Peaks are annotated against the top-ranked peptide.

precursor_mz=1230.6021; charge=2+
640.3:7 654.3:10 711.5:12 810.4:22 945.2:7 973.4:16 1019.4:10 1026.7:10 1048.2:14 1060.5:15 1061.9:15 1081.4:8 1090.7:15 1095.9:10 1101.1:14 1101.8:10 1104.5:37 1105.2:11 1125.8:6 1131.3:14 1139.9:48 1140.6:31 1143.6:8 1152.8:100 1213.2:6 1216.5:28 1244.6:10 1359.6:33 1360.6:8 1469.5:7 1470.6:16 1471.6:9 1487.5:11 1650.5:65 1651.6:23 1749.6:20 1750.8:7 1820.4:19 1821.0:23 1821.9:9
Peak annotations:
b6	640.3
b7	711.5
b8	810.4
a9	945.2
b9	973.4
b19^2	1019.4
b20^2	1048.2
y10	1060.5
b21^2 or y20^2	1104.5
b22^2	1139.9
y21-H2O^2	1143.6
y21^2	1152.8
b11	1216.5
y12	1244.6
y13	1359.6
y13 13C	1360.6
y14-H2O	1469.5
y14-NH3	1470.6
y14-NH3 13C	1471.6
y14	1487.5
y15	1650.5
y15 13C	1651.6
y16	1749.6
y16 13C	1750.8
y17	1821.0
y17 13C	1821.9
Rank 1: GVPC(+57.02)LIAVYQDPSGNTHDLGLAY
Estimated probability: 99%
Molecular formula: C109H166N28O35S | Monoisotopic mass: 2459.1791 Da | Precursor mass error: +4.3 ppm | Bonds covered: 11 of 22 | Protein: Ketol-acid reductoisomerase (NADP(+)) (ilvC, A0A1F2PJ06) | Location: 146-168 | Organism: Acetobacterium wieringae | Neutral mass: 2459.190 Da | Specificity: one end was not made by the enzyme | Order not fixed by the main ion series: G1-V2, P3-I6, P12-S13, G14-L19, L21-A22

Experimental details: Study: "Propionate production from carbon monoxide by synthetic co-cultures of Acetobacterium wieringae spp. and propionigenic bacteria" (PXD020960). Species listed for the study: Acetobacterium wieringae and Anaerotignum neopropionicum DSM 3847. The sample: strain: Acetobacterium wieringae strain JM + Anaerotignum neopropionicum DSM 3847; material: cell pellet; treatment: carbon monoxide with 20 mM acetate; medium: basal medium with 1 mM formate, 0.1 g/L yeast extract, 20 mM acetate, CO/N2/CO2 (50:30:20) headspace; time: day 15; extract: SDS lysate, in-gel trypsin digest; fraction: gel slice 3. enzyme=trypsin. Instrument: LTQ Orbitrap (fragmentation by CID). Fragment masses are of low resolution, good to about 0.5 m/z.